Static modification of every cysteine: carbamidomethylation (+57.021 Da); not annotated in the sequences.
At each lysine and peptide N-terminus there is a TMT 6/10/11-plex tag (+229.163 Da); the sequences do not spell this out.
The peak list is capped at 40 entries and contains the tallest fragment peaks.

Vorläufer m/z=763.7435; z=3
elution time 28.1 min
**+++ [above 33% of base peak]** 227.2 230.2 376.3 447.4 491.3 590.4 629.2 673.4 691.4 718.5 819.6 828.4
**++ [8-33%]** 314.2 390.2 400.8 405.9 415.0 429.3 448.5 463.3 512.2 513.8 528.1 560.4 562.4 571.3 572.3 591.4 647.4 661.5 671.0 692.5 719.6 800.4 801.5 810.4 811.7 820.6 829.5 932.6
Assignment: CTVTHPESDTLTGTIAK
Est. probability: 99%
Modified residues: only the fixed ones; Theoretical neutral mass: 2288.2088 Da; Mass error: -0.1 ppm; Matched intensity: 74%; Backbone bonds with an ion: 14 of 16; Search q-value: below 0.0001; Stretches of unproven order: P6-S8
Peak identities: 376.3 [y1], 390.2 [b1], 415.0 [b5^2], 429.3 [y2-H2O], 447.4 [y2], 448.5 [y2 iso1], 463.3 [a2 or b6^2], 491.3 [b2], 560.4 [y3], 562.4 [a3 or b8-H2O^2], 571.3 [b8^2], 572.3 [b3-H2O], 590.4 [b3], 591.4 [b3 iso1], 629.2 [b9^2], 661.5 [y4], 673.4 [b4-H2O], 691.4 [b4], 692.5 [b4 iso1], 718.5 [y5], 719.6 [y5 iso1], 810.4 [b5-H2O], 819.6 [y6], 820.6 [y6 iso1], 828.4 [b5], 829.5 [b5 iso1], 932.6 [y7]

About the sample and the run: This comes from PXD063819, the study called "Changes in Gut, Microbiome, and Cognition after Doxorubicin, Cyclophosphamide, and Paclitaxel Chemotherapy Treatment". The sample was sourced from Mus musculus. Digested with trypsin. Spectra from Orbitrap Eclipse. Fragment masses are of low resolution, good to about 0.5 m/z.